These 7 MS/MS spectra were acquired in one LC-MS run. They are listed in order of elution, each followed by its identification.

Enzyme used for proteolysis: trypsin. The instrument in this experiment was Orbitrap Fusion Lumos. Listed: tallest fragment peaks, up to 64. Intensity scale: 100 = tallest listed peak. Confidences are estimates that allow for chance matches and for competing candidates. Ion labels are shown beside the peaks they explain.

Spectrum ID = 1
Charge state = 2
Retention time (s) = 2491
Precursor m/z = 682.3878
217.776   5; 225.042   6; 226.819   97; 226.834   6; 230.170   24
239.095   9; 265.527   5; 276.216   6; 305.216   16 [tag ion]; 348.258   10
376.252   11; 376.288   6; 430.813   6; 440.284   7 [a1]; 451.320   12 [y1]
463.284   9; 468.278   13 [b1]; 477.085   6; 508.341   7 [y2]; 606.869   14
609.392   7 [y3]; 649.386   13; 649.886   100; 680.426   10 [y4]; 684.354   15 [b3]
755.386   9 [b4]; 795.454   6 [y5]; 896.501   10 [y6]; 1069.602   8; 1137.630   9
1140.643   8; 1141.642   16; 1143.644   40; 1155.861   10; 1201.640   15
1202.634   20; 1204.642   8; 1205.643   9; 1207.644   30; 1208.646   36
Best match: [TMTpro]-YTDATGK[TMTpro]
Confidence: 90%
Precursor error: -2.2 ppm; Measured neutral mass: 1362.761 Da

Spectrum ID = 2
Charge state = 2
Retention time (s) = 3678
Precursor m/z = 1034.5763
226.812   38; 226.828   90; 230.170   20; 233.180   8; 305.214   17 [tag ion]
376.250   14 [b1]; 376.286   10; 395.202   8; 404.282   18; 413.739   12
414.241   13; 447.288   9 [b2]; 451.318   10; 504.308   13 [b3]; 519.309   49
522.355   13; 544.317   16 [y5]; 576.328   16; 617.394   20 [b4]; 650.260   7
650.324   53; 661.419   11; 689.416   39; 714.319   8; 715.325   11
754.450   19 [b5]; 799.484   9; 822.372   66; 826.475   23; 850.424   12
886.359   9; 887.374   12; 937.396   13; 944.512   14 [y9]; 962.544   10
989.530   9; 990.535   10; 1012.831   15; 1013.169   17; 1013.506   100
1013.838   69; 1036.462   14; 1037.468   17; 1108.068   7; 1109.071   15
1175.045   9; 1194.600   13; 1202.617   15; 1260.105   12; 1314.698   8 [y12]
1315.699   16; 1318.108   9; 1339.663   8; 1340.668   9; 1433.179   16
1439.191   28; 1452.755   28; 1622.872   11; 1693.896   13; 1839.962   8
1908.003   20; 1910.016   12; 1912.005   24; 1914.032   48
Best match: [TMTpro]-AAGLHLQESIAEQGALR
Confidence: 90%
Precursor error: -0.8 ppm; Measured neutral mass: 2067.138 Da
Looks chimeric with: [TMTpro]-VDGLHYFSDNK[TMTpro]DVDGDQTYM[Oxidation]R (3+, m/z 1033.84): b2 = 519.31, b3 = 576.33, b4 = 689.42, y5 = 714.32, b5 = 826.48, b6 = 989.53

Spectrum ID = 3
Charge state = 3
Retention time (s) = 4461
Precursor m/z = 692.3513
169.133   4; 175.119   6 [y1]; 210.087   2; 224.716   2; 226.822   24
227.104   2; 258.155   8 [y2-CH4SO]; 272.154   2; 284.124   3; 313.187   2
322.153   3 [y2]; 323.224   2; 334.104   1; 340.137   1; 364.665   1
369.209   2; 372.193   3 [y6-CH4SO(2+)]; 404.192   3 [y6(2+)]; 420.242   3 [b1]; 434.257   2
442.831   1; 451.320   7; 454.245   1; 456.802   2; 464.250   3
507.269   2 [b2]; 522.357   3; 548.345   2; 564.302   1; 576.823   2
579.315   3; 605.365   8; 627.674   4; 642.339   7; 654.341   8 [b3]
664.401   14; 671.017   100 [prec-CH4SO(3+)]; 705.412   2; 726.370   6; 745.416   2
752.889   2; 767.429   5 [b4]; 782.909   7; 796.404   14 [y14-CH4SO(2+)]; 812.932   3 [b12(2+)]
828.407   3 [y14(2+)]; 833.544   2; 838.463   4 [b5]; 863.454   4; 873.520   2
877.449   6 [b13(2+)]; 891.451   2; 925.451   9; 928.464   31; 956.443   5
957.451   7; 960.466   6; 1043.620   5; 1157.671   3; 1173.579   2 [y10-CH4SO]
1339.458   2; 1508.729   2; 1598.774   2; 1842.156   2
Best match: [TMTpro]-DSFLASLTEAEREM[Oxidation]R
Confidence: 90%
Precursor error: -0.2 ppm; Measured neutral mass: 2074.032 Da

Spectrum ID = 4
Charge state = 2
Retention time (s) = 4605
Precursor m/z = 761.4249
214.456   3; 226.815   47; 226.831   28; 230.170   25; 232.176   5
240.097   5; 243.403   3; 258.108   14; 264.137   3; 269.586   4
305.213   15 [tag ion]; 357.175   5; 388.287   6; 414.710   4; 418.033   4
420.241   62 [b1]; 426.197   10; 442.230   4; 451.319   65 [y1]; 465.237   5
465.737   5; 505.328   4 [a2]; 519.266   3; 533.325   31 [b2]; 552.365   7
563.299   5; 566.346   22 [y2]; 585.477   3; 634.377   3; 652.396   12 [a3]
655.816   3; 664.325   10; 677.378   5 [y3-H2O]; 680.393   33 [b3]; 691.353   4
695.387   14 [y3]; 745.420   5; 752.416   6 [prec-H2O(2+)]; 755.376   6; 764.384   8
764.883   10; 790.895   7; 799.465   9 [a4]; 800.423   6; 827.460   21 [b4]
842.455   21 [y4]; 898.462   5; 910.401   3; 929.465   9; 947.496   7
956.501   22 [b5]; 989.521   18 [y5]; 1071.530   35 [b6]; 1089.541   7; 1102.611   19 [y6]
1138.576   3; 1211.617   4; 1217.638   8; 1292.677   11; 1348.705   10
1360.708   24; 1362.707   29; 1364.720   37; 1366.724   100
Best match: [TMTpro]-DLFFEDK[TMTpro]
Confidence: 99%
Precursor error: -1.3 ppm; Measured neutral mass: 1520.835 Da

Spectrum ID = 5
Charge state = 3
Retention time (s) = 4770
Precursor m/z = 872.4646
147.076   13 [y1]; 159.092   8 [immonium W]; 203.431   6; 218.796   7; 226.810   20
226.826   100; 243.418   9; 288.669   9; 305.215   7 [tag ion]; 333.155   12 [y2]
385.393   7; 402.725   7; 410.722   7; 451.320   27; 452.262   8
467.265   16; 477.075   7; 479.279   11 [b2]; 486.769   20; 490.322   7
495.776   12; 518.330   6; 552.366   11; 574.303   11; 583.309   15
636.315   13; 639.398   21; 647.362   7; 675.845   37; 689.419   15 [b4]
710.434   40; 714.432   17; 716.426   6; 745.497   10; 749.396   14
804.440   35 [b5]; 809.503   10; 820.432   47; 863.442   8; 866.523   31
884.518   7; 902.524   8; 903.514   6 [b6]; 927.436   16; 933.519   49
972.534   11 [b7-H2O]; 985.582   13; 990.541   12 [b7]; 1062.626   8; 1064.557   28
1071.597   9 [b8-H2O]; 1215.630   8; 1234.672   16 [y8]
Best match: [TMTpro]-SSPLDVSVYEPK[TMTpro]GEVSWQ
Confidence: 90%
Precursor error: -2.1 ppm; Measured neutral mass: 2614.372 Da

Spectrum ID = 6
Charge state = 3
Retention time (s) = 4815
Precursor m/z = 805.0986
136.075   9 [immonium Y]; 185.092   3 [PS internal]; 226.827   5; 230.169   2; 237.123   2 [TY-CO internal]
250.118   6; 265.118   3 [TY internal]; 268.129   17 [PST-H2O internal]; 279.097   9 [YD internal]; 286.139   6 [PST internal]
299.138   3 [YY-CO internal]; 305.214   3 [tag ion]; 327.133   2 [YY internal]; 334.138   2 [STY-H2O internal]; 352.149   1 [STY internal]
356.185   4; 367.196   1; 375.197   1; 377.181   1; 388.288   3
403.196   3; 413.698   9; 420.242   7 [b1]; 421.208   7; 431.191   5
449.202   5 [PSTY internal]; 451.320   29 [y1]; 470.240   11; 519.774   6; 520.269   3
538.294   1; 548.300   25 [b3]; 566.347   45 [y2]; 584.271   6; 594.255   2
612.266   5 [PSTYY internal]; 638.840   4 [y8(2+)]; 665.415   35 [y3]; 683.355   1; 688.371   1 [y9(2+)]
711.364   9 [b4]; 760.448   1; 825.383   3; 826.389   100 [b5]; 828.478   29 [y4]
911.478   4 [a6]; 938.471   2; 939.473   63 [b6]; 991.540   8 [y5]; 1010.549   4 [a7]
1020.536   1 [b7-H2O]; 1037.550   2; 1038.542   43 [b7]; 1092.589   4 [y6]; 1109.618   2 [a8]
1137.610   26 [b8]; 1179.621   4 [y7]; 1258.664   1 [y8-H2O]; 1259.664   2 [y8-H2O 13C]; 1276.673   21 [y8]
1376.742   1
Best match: [TMTpro]-DGAYDLVVPSTYYVDK[TMTpro]
Confidence: 99%
Precursor error: +1.2 ppm; Measured neutral mass: 2412.274 Da

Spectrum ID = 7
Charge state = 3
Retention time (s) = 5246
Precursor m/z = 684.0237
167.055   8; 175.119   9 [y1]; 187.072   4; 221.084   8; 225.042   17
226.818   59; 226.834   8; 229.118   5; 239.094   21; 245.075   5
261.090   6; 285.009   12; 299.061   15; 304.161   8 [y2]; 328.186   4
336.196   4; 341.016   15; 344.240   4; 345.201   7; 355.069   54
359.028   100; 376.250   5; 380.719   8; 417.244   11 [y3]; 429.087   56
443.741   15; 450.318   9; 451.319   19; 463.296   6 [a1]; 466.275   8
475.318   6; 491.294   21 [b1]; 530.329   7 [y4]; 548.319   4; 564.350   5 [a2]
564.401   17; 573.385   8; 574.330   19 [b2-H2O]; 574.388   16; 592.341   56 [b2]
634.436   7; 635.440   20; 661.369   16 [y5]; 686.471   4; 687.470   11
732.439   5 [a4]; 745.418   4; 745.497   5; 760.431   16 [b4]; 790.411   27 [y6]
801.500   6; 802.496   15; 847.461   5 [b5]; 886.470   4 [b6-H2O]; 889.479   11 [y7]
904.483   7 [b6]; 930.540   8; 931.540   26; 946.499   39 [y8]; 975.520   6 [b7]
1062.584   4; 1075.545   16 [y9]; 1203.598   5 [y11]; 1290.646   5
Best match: [TMTpro]-WTPASGAEGVEMLLER
Confidence: 99%
Precursor error: -1.6 ppm; Measured neutral mass: 2049.049 Da